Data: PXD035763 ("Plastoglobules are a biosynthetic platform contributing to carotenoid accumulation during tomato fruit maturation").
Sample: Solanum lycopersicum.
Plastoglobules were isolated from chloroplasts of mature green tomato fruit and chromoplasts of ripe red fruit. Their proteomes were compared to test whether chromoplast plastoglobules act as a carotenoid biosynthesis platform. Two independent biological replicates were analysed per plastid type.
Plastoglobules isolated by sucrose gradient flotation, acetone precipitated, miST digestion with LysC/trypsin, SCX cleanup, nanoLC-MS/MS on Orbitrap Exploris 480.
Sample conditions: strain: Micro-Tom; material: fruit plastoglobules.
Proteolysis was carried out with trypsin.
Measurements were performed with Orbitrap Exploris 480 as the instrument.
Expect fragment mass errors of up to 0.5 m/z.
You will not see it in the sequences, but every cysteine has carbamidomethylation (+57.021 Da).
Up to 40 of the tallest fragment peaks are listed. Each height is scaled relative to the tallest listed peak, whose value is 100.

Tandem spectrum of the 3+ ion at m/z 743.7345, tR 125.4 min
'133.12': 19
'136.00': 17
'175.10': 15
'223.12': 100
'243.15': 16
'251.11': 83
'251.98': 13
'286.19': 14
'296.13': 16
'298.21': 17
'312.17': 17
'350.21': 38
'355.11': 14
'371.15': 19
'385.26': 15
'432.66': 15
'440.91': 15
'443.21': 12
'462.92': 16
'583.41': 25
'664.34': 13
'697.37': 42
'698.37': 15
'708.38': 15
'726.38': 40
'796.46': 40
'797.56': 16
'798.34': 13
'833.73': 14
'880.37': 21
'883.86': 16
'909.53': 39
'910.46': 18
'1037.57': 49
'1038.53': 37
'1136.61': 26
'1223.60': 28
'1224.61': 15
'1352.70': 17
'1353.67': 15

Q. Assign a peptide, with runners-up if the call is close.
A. SYVLTALEESVQLVNSAIHR (prob. 99%)

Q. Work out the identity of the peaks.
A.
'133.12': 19 [?]
'136.00': 17 [Imm-Y]
'175.10': 15 [y1+]
'223.12': 100 [a2+]
'243.15': 16 [?]
'251.11': 83 [b2+]
'251.98': 13 [?]
'286.19': 14 [?]
'296.13': 16 [?]
'298.21': 17 [?]
'312.17': 17 [y2+]
'350.21': 38 [b3+]
'355.11': 14 [?]
'371.15': 19 [?]
'385.26': 15 [?]
'432.66': 15 [?]
'440.91': 15 [?]
'443.21': 12 [?]
'462.92': 16 [?]
'583.41': 25 [y5+]
'664.34': 13 [?]
'697.37': 42 [y6+]
'698.37': 15 [y6+ iso1]
'708.38': 15 [b13-H2O++]
'726.38': 40 [?]
'796.46': 40 [y7+]
'797.56': 16 [y7+ iso1]
'798.34': 13 [?]
'833.73': 14 [y15++]
'880.37': 21 [?]
'883.86': 16 [y16++]
'909.53': 39 [y8+]
'910.46': 18 [y8+ iso1]
'1037.57': 49 [y9+]
'1038.53': 37 [y9+ iso1]
'1136.61': 26 [y10+]
'1223.60': 28 [y11+]
'1224.61': 15 [y11+ iso1]
'1352.70': 17 [y12+]
'1353.67': 15 [y12+ iso1]

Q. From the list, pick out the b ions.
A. b2 and b3.

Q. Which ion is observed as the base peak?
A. The annotation at m/z 223.12 is a2+, which stands for the first 2 residues (SY), charge 1+, minus CO.